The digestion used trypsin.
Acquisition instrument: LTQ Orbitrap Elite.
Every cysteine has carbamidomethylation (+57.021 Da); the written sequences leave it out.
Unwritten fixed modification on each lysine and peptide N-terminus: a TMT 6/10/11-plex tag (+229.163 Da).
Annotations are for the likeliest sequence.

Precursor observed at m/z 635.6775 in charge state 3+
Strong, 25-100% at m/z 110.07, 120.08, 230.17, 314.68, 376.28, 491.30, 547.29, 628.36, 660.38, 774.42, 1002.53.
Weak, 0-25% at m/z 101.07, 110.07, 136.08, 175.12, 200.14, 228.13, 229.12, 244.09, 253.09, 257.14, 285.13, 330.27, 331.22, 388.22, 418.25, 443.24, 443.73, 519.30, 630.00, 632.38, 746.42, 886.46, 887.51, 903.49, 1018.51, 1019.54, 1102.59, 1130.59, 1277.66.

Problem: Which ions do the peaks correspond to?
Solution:
376.28	y1
491.30	y2
628.36	y3
314.68	y3++
388.22	y4++
903.49	y5
1018.51	y6
331.22	b1
418.25	b2
547.29	b3
660.38	b4
774.42	b5
887.51	b6
1002.53	b7
1130.59	b8
1277.66	b9
886.46	y5-NH3
443.24	y5-H2O++
443.73	y5-NH3++
519.30	a3
632.38	a4
746.42	a5
1102.59	a8
630.00	p-NH3+++
200.14	LN-CO internal
228.13	LN internal
229.12	LD internal
244.09	DQ internal
253.09	HD internal
257.14	FH-CO internal
285.13	FH internal
101.07	immonium Q
110.07	immonium H
120.08	immonium F
230.17	cleaved tag

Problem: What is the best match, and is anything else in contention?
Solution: TSELNLDQFHDK (very strong)

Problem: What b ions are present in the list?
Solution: b1, b2, b3, b4, b5, b6, b7, b8 and b9.

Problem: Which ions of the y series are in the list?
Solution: y1, y2, y3, y4, y5 and y6.